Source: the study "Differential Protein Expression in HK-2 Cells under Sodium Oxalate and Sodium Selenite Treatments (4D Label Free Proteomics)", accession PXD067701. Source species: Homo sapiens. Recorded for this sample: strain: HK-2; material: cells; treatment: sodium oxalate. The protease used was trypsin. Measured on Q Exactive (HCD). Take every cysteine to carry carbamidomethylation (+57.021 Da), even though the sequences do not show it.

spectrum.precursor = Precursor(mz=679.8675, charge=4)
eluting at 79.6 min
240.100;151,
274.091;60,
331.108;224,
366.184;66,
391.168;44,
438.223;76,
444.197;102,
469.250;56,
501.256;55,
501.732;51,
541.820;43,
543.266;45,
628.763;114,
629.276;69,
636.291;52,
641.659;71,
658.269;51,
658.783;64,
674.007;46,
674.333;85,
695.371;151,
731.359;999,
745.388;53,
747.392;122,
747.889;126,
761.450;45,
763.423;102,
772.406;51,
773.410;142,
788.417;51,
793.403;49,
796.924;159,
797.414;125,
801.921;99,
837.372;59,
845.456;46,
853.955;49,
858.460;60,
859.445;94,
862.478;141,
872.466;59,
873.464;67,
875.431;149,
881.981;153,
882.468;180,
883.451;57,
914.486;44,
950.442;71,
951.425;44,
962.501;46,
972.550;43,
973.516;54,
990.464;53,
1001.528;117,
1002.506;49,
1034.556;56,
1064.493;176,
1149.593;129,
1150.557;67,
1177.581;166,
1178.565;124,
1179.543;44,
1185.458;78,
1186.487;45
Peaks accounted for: 761.450 -> y7; 695.371 -> y13 2+; 801.921 -> y15 2+ +NV; 858.460 -> y16 2+ +L; 674.333 -> b6; 773.410 -> b7 +V; 872.466 -> b8 +V; 1001.528 -> b9 +E; 501.256 -> b9 2+; 859.445 -> b16 2+; 845.456 -> y8-NH3; 793.403 -> y15-NH3 2+; 914.486 -> y17-NH3 2+; 973.516 -> a9
Potential peptides:
- RPTMSTVVELNVGGEFHTTTLGTLR: 90%
Mods: none | Precursor mass error: +14.5 ppm | Matched intensity: 17% | Cleavages seen: 8 of 24 | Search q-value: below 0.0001 | Measured neutral mass: 2715.441 Da | Order taken from the database: R1-T6, N11-V12, G13-F16, H17-T18, T19-R25